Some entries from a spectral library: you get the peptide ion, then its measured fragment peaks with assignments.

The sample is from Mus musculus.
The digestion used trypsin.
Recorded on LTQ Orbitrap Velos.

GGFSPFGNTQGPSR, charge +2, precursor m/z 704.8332
101.072	77 "Imm-Q"
102.055	104
110.072	230
115.087	51
120.081	999 "Imm-F"
129.098	443
130.091	153
136.075	159
145.098	53
147.113	210
155.090	79
157.099	136
158.093	68 "y1-NH3+"
169.110	89
171.102	72
173.115	154
175.119	331 "y1+"
183.142	166
185.112	161
186.104	65
187.130	68
199.134	55
200.141	72
201.112	80
203.080	56
210.025	102
213.102	67
217.125	186
218.148	85
235.109	78
244.139	82 "y2-H2O+"
245.128	88 "y2-NH3+"
249.125	174
259.093	52
262.160	161
275.171	246
277.115	120
316.149	195
349.157	65 "b4+"
357.130	85
359.198	64 "y3+"
388.256	64
389.263	99
399.197	79 "y4-NH3+"
416.220	172 "y4+"
502.347	108
530.765	57 "y10++"
544.281	62 "y5+"
576.266	58
627.288	84
645.327	89 "y6+"
662.234	121
686.376	61
687.364	73
740.352	52
759.370	72 "y7+"
799.373	72 "y8-NH3+"
816.398	330 "y8+"
837.413	149
963.471	193 "y9+"
964.462	102
1005.511	150
1043.505	54 "y10-NH3+"
1060.516	360 "y10+"
Conf.: 0.99